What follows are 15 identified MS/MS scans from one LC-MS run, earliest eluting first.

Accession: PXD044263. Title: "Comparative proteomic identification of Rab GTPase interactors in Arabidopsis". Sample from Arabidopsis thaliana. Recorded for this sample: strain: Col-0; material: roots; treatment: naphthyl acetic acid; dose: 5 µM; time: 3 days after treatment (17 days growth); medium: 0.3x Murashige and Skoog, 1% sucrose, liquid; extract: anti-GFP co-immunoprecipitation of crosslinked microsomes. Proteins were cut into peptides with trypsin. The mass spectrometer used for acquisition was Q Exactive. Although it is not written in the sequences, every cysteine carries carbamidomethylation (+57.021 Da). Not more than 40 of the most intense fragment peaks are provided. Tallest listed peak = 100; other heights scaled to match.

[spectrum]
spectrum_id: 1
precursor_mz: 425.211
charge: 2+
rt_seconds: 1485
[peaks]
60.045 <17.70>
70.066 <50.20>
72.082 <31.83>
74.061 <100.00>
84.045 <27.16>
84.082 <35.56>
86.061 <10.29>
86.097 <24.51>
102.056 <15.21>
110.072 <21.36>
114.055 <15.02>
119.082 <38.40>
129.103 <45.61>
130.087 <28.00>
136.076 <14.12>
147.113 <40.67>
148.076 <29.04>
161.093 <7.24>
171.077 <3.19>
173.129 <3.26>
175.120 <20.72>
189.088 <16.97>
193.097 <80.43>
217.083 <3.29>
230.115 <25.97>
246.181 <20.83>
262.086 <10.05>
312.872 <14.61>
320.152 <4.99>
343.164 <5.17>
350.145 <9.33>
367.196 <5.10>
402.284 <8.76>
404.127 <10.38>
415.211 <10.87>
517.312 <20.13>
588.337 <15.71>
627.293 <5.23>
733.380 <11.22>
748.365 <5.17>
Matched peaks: 72.082 (imm V) | 74.061 (a1) | 84.045 (imm E-H2O) | 84.082 (imm K-NH3) | 102.056 (imm E) | 129.103 (y1-H2O) | 130.087 (y1-NH3) | 147.113 (y1) | 246.181 (y2) | 262.086 (b2) | 343.164 (int ENV) | 404.127 (int CEN) | 588.337 (y5) | 748.365 (y6)
Hits:
1. TCENVVK (confidence 0.98)

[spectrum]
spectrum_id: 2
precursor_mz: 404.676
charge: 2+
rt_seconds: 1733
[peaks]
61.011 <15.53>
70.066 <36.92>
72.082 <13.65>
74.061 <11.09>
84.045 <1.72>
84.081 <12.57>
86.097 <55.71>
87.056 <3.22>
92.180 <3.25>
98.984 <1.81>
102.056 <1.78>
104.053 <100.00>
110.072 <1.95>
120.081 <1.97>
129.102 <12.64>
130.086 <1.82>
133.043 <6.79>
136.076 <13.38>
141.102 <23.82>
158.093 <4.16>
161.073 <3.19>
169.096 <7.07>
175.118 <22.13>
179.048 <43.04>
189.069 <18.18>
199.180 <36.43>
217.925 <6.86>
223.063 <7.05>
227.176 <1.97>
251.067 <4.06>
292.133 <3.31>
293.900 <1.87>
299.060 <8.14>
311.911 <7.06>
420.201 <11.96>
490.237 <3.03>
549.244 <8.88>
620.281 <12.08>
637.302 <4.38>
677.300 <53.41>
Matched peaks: 84.045 (imm E-H2O) | 87.056 (imm N) | 102.056 (imm E) | 104.053 (imm M) | 158.093 (y1-NH3) | 161.073 (a2) | 175.118 (y1) | 189.069 (b2) | 420.201 (y3) | 549.244 (y4) | 620.281 (y5) | 677.300 (y6)
Hits:
1. MGAENMR (confidence 0.99)

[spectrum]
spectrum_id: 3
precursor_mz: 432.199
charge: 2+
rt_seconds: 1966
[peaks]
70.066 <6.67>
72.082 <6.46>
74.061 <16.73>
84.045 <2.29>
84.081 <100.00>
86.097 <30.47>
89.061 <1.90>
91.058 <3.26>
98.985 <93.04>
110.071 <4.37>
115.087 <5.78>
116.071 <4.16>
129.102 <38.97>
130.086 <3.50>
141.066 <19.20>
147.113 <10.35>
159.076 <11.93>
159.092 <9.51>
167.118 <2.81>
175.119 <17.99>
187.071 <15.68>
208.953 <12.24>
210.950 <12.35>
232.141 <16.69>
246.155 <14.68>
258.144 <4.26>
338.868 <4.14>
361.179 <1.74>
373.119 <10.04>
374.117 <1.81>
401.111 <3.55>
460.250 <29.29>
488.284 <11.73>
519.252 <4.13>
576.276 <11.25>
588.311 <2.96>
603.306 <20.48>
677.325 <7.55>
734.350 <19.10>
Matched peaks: 74.061 (imm T) | 84.045 (imm E-H2O) | 84.081 (imm K-NH3) | 129.102 (y1-H2O) | 130.086 (y1-NH3) | 147.113 (y1) | 159.076 (a2) | 159.092 (imm W) | 187.071 (b2) | 258.144 (y2-H2O) | 519.252 (y4) | 576.276 (y5) | 677.325 (y6)
Hits:
1. ADTGGWEK (confidence 0.90)

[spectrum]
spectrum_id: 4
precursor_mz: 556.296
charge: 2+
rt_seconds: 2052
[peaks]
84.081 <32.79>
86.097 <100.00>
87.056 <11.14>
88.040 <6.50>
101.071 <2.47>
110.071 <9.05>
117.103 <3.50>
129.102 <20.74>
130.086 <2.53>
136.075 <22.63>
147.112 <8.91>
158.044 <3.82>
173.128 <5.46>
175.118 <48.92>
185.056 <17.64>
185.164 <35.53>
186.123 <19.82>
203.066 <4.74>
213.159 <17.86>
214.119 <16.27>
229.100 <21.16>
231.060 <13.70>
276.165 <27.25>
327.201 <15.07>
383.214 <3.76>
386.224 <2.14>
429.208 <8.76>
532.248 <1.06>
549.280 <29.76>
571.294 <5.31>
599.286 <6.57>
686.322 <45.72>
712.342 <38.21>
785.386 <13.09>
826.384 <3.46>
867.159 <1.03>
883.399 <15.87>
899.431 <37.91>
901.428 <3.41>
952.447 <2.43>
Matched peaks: 86.097 (imm L/I) | 87.056 (imm N) | 110.071 (imm H) | 175.118 (y1) | 185.164 (a2) | 186.123 (int VN-CO) | 213.159 (b2) | 214.119 (int VN) | 327.201 (b3) | 383.214 (y3) | 599.286 (y5) | 686.322 (y6) | 712.342 (b7-NH3) | 785.386 (y7) | 899.431 (y8)
Hits:
1. IVNVSSEAHR (confidence 0.99)

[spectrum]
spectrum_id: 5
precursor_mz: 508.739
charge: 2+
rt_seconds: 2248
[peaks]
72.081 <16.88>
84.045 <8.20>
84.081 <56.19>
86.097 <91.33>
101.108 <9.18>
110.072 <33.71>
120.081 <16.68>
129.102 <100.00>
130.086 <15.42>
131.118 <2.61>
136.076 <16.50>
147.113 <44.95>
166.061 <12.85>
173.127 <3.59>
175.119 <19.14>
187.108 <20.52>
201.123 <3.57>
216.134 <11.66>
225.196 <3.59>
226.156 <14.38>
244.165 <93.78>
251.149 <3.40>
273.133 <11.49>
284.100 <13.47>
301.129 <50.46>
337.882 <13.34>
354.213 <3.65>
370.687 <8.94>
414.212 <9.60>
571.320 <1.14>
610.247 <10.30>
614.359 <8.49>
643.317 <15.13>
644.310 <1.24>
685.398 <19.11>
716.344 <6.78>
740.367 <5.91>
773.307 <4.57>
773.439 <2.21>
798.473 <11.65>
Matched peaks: 84.045 (imm E-H2O) | 84.081 (imm K-NH3) | 86.097 (imm L/I) | 101.108 (imm K) | 110.072 (imm H) | 129.102 (y1-H2O) | 130.086 (y1-NH3) | 136.076 (imm Y) | 147.113 (y1) | 226.156 (y2-H2O) | 244.165 (y2) | 251.149 (int HL) | 273.133 (a2) | 301.129 (b2) | 414.212 (b3) | 716.344 (y6) | 773.307 (b6)
Hits:
1. YHLDEDPK (confidence 0.95)

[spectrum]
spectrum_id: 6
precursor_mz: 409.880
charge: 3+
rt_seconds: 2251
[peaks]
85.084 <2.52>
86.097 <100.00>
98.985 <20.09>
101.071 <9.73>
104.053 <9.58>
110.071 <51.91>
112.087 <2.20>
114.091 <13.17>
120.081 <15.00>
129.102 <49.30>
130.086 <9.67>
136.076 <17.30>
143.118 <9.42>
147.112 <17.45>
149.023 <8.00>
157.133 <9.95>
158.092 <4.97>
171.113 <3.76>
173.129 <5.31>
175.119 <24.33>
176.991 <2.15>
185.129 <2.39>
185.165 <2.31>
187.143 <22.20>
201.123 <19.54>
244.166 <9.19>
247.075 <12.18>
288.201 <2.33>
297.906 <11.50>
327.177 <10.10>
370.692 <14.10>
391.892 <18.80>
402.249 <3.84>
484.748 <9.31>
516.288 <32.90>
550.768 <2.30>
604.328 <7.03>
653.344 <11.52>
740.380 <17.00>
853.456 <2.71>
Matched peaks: 86.097 (imm L/I) | 104.053 (imm M) | 110.071 (imm H) | 112.087 (imm R-NH3) | 158.092 (y1-NH3) | 173.129 (int LS-CO) | 175.119 (y1) | 201.123 (int LS) | 247.075 (int MD) | 288.201 (y2) | 327.177 (y5^2) | 370.692 (y6^2) | 402.249 (y3) | 484.748 (y8^2) | 516.288 (y4) | 653.344 (y5) | 740.380 (y6) | 853.456 (y7)
Hits:
1. KMDLSHNNLR (confidence 0.99)

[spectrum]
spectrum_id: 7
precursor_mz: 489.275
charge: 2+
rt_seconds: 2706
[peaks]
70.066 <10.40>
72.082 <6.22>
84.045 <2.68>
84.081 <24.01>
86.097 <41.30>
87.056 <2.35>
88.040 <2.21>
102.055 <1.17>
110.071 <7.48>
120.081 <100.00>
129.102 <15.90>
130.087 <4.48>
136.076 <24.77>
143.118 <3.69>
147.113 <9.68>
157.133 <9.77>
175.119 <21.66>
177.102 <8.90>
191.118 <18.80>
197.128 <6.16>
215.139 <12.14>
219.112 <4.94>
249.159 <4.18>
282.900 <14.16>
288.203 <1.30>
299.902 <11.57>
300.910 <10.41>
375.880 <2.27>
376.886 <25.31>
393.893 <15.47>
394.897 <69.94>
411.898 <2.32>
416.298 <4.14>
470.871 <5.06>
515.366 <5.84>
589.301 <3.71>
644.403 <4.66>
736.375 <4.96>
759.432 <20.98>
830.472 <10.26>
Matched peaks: 72.082 (imm V) | 84.045 (imm E-H2O) | 84.081 (imm K-NH3) | 86.097 (imm L/I) | 88.040 (imm D) | 102.055 (imm E) | 120.081 (imm F) | 175.119 (y1) | 191.118 (a2) | 219.112 (b2) | 416.298 (y3) | 515.366 (y4) | 644.403 (y5) | 759.432 (y6) | 830.472 (y7)
Hits:
1. FADEVLKR (confidence 0.99)

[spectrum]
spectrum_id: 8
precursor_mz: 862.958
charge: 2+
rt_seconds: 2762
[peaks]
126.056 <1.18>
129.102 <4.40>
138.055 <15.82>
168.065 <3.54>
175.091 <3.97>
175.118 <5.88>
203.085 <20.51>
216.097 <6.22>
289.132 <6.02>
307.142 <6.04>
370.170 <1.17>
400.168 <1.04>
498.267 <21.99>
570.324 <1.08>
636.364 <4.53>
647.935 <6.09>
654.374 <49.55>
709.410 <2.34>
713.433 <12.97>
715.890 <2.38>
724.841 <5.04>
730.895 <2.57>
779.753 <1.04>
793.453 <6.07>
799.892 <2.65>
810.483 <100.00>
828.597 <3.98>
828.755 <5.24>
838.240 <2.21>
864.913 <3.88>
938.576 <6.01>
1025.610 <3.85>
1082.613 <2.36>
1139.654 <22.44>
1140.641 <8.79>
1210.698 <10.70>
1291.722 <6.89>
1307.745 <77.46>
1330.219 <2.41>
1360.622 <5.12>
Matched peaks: 175.091 (a2) | 175.118 (y1) | 203.085 (b2) | 216.097 (int SQ) | 370.170 (int PAGGS) | 400.168 (b4-H2O) | 498.267 (int PAGGSK) | 570.324 (y11^2) | 654.374 (y13^2) | 709.410 (y14-H2O^2) | 713.433 (y6) | 793.453 (y7-NH3) | 810.483 (y7) | 938.576 (y8) | 1025.610 (y9) | 1139.654 (y11) | 1210.698 (y12) | 1307.745 (y13)
Hits:
1. MASQPAGGSKPPTVQIR (confidence 0.99)

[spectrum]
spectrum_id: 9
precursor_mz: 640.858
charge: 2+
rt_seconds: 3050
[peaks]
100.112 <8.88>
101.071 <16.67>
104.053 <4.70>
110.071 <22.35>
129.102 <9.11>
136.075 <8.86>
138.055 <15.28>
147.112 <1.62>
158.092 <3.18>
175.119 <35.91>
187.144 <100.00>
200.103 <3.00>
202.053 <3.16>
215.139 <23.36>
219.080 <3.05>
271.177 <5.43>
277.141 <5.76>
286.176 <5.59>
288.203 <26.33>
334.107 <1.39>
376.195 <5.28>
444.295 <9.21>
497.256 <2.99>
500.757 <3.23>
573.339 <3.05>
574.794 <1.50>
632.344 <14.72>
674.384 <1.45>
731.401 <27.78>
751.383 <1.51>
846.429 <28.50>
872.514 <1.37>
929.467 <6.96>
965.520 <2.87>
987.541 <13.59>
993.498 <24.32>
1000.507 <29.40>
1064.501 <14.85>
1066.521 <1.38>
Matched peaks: 101.071 (imm Q) | 110.071 (imm H) | 158.092 (y1-NH3) | 175.119 (y1) | 271.177 (y2-NH3) | 277.141 (b2-NH3) | 288.203 (y2) | 376.195 (b6^2) | 497.256 (b8^2) | 632.344 (precursor-NH3^2) | 751.383 (b6) | 872.514 (y7) | 987.541 (y8) | 993.498 (b8)
Hits:
1. HRDLTQLELR (confidence 0.98)

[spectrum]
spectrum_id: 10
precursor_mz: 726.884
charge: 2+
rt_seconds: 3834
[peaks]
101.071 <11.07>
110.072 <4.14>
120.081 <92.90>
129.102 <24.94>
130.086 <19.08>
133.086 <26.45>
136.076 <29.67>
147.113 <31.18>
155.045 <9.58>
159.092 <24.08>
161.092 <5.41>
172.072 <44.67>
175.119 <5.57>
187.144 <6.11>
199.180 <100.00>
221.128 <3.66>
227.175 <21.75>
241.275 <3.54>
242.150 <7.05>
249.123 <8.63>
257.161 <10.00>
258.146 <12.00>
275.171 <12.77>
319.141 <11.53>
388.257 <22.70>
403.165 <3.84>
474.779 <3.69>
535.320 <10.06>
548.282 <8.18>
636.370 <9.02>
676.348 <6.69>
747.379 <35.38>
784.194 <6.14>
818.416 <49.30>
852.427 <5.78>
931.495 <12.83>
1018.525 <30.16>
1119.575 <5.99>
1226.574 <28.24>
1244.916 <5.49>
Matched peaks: 101.071 (imm Q) | 120.081 (imm F) | 129.102 (y1-H2O) | 130.086 (y1-NH3) | 147.113 (y1) | 199.180 (a2) | 221.128 (int TF-CO) | 227.175 (b2) | 242.150 (int LQ) | 249.123 (int TF) | 257.161 (y2-H2O) | 258.146 (y2-NH3) | 275.171 (y2) | 388.257 (y3) | 535.320 (y4) | 636.370 (y5) | 1226.574 (y11)
Hits:
1. LISTGESETFLQK (confidence 0.99)

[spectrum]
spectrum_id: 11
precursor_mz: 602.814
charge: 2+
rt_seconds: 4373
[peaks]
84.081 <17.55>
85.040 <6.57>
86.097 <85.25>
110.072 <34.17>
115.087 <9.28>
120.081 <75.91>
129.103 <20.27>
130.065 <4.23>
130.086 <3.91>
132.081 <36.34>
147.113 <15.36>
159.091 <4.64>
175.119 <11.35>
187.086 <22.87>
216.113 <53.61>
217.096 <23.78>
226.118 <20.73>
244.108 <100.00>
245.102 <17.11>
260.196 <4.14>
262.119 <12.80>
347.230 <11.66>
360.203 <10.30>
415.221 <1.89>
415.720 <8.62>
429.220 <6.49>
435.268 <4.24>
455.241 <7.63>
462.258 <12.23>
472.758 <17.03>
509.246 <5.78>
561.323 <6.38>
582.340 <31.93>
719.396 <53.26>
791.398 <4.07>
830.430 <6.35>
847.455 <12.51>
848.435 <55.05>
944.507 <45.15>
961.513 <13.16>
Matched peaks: 84.081 (imm K-NH3) | 86.097 (imm L/I) | 129.103 (y1-H2O) | 130.086 (y1-NH3) | 147.113 (y1) | 159.091 (imm W) | 216.113 (a2) | 244.108 (b2) | 260.196 (y2) | 347.230 (y3) | 415.221 (int VDSI) | 415.720 (y8-H2O^2) | 462.258 (y4) | 561.323 (y5) | 830.430 (y8-H2O) | 848.435 (y8) | 961.513 (y9)
Hits:
1. GWIGETVDSIK (confidence 0.95)
Probably mixed in: FNPQHFLFR, 2+, precursor 603.32. Ions: 175.119 (y1) | 262.119 (b2) | 435.268 (y3) | 582.340 (y4) | 719.396 (y5) | 847.455 (y6) | 944.507 (y7)

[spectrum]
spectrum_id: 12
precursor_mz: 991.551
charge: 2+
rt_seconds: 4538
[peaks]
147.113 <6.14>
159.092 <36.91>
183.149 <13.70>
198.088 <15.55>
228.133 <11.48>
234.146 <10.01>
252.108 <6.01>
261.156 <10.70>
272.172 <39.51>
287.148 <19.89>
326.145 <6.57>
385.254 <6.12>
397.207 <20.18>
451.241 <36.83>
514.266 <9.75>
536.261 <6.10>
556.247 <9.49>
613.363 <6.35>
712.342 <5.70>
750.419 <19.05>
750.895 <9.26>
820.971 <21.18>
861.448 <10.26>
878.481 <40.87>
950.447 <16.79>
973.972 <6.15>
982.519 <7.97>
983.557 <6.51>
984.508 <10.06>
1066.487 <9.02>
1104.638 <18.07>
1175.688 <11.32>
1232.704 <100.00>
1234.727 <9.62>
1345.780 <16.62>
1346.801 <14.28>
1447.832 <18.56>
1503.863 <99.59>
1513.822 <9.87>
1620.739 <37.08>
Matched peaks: 228.133 (b2) | 252.108 (int NH) | 272.172 (y2) | 385.254 (y3) | 536.261 (b5) | 613.363 (y5) | 750.419 (y6) | 820.971 (y15^2) | 861.448 (y7-NH3) | 878.481 (y7) | 1175.688 (y10) | 1232.704 (y11) | 1345.780 (y12) | 1503.863 (y14)
Hits:
1. LNNHGTLGALLQHEVLPR (confidence 0.99)

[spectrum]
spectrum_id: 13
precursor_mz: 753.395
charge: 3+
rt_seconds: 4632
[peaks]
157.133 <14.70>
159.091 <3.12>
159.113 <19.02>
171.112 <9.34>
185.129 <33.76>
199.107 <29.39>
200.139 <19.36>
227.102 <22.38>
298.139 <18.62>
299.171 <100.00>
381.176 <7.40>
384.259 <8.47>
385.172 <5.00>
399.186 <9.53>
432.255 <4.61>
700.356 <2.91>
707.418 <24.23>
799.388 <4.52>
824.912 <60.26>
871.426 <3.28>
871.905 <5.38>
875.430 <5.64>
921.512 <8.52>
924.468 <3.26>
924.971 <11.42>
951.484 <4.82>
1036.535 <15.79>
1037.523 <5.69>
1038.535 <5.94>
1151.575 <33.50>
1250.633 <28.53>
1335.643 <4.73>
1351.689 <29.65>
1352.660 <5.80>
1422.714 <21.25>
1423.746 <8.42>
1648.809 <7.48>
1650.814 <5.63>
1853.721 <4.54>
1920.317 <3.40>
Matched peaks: 157.133 (a2) | 171.112 (int PT-CO) | 185.129 (b2) | 199.107 (int PT) | 227.102 (int PE) | 298.139 (int PEA) | 299.171 (b3) | 399.186 (int TPEA) | 432.255 (y4) | 707.418 (b7) | 824.912 (y15^2) | 875.430 (y16^2) | 921.512 (y8) | 1036.535 (y9) | 1037.523 (y19^2) | 1151.575 (y10) | 1250.633 (y11) | 1351.689 (y12) | 1422.714 (y13) | 1648.809 (y15)
Hits:
1. LANIPTPEATVDDVDFKGVTR (confidence 0.99)

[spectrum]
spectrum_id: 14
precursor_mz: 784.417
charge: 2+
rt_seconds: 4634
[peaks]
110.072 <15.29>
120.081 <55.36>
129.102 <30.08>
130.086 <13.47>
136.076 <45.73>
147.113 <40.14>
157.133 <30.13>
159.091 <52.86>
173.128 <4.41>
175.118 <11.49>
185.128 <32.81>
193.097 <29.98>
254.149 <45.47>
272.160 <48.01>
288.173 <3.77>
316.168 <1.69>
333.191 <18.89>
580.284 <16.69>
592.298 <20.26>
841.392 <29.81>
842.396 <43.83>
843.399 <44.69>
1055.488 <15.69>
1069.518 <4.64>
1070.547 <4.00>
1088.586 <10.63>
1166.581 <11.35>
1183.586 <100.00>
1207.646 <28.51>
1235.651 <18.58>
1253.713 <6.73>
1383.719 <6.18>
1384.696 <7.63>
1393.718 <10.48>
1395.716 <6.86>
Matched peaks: 120.081 (imm F) | 129.102 (y1-H2O) | 130.086 (y1-NH3) | 136.076 (imm Y) | 147.113 (y1) | 157.133 (a2) | 159.091 (imm W) | 185.128 (b2) | 254.149 (b3-H2O) | 272.160 (b3) | 316.168 (y2-NH3) | 333.191 (y2) | 592.298 (y9^2) | 1069.518 (y8-NH3) | 1183.586 (y9) | 1207.646 (a11) | 1235.651 (b11) | 1383.719 (y11)
Hits:
1. LASIPGRYETFWK (confidence 0.99)

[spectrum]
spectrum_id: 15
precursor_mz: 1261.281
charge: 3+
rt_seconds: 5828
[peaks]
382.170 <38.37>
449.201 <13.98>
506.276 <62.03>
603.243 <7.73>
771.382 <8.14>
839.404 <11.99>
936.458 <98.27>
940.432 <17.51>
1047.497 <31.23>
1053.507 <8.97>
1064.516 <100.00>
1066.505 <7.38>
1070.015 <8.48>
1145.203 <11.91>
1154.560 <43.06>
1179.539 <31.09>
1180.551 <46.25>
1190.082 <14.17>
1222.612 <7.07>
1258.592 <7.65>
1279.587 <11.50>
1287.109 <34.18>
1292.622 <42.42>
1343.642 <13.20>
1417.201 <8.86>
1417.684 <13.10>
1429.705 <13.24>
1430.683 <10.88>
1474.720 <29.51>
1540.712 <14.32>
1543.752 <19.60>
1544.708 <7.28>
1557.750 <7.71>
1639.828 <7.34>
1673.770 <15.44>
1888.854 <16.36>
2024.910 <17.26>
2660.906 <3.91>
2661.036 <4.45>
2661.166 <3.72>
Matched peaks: 449.201 (b4) | 506.276 (y4) | 603.243 (b6-NH3) | 839.404 (y7) | 936.458 (y8) | 1047.497 (y9-NH3) | 1064.516 (y9) | 1154.560 (y20^2) | 1179.539 (y10) | 1190.082 (y21^2) | 1258.592 (y22^2) | 1287.109 (y23^2) | 1292.622 (y11) | 1343.642 (y24^2) | 1417.201 (y25^2) | 1429.705 (y12) | 1474.720 (b14) | 1540.712 (y13-NH3) | 1557.750 (y13) | 2024.910 (y17)
Hits:
1. YGLDGNTIDFIGHAVALHTNDQHLDQPAFDTVMR (confidence 0.90)